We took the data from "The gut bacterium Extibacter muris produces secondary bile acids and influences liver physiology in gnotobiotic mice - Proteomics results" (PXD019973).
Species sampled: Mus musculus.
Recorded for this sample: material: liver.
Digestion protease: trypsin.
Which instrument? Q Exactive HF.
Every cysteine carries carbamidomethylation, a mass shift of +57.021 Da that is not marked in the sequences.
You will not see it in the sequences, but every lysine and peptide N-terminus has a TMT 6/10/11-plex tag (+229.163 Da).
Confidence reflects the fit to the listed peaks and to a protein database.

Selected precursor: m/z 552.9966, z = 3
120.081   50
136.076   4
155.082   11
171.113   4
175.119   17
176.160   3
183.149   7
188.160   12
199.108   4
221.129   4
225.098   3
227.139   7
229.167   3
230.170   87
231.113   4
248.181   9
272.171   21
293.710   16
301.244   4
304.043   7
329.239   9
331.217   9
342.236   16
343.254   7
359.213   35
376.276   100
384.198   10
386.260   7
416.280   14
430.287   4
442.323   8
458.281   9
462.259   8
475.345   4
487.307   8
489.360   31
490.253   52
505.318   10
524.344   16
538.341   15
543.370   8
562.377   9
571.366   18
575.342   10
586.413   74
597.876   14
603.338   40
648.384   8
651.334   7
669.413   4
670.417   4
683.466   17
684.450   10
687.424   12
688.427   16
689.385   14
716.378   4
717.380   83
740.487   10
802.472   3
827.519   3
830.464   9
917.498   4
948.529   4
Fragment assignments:
  376.276 y1+
  230.170 intact tag
  717.380 b4+
  586.413 y3+
  490.253 b2+
  603.338 b3+
  359.213 b1+
  489.360 y2+
  683.466 y4+
  342.236 y4++
  293.710 y3++
  689.385 a4+
  155.082 int GP
  740.487 y5+
  575.342 a3+
  331.217 a1+
  830.464 b5+
  462.259 a2+
  917.498 b6+
  827.519 y6+
  802.472 a5+
Likeliest peptide: EMLNISGPPLK
Reliability: 99%
Other possibilities: none in contention
Modified residues: only the fixed ones; Formula: C69[13C]8H131N15[15N]2O20S; Calculated monoisotopic mass: 1655.9686 Da; Mass error: -0.4 ppm; Explained intensity: 61%; Cleavages seen: 10 of 10; Source protein: Cytosol aminopeptidase (Lap3, Q9CPY7); Protein positions: 69-79; Neutral mass: 1655.968 Da